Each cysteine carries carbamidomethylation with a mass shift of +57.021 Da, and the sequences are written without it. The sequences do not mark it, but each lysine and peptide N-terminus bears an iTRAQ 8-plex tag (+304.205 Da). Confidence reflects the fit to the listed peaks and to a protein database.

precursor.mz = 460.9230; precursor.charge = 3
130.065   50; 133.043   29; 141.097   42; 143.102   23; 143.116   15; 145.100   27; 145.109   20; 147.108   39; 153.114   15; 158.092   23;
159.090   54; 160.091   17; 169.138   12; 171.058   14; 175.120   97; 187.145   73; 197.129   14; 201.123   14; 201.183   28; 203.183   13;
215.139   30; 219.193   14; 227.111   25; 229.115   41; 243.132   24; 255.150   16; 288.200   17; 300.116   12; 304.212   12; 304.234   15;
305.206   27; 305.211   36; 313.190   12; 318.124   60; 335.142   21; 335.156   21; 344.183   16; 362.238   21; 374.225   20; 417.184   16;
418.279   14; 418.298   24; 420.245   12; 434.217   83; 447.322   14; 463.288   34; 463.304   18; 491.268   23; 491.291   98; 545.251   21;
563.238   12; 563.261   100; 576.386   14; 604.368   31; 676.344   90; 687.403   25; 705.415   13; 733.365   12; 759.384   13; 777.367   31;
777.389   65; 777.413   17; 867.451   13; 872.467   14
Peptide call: WLTLEVCR - very high, 99%
Chemical formula: C55[13C]7H101N16[15N]O16S
Calculated mass: 1379.7538 Da
Precursor error: -4.8 ppm
Bond coverage: 6 of 7
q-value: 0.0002
Stretches of unproven order: V6-C7
Ion assignments: 175.120 [y1], 434.217 [y3], 563.261 [y4], 676.344 [y5], 777.389 [y6], 491.291 [b1], 604.368 [b2], 705.415 [b3], 158.092 [y1-NH3], 318.124 [y2-NH3], 417.184 [y3-NH3], 545.251 [y4-H2O], 759.384 [y6-H2O], 872.467 [y7-H2O], 687.403 [b3-H2O], 463.304 [a1], 576.386 [a2], 187.145 [internal LT-CO], 197.129 [internal LT-H2O], 215.139 [internal LT], 243.132 [internal LE], 344.183 [internal TLE], 133.043 [imm C(cam)], 159.090 [imm W], 305.211 [whole tag]

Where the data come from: Species: Mus musculus. The proteins were cleaved with trypsin. The instrument in this experiment was TripleTOF 5600.